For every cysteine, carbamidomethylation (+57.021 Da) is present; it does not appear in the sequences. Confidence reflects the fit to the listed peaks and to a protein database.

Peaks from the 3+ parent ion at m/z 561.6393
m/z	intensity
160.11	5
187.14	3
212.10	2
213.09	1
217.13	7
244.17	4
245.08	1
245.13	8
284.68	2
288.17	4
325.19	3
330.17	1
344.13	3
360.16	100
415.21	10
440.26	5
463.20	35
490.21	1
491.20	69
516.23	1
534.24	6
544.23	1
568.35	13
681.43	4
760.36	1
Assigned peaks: 187.14: a2; 244.17: y2; 284.68: y5(2+); 330.17: b3; 568.35: y5; 681.43: y6; 760.36: b7
Sequences that fit:
* TIDLMADELLPNIPK (prob. 0.90)
Mods: none | Molecular formula: C75H127N17O24S | Calculated monoisotopic mass: 1681.8961 Da | Error: +0.0 ppm | Intensity explained: 10% | Bond coverage: 5 of 14 | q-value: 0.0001 | Taxon: Trichoplusia ni | Neutral mass: 1681.896 Da | Order not shown by the fragments: T1-D3, L4-D7, E8-L9, P11-I13, P14-K15

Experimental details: Species listed for the study: Spodoptera frugiperda and Trichoplusia ni. Proteins were digested with trypsin. Peaks come from MaxQuant's processed lists, in which most multiply charged fragments are given as 1+.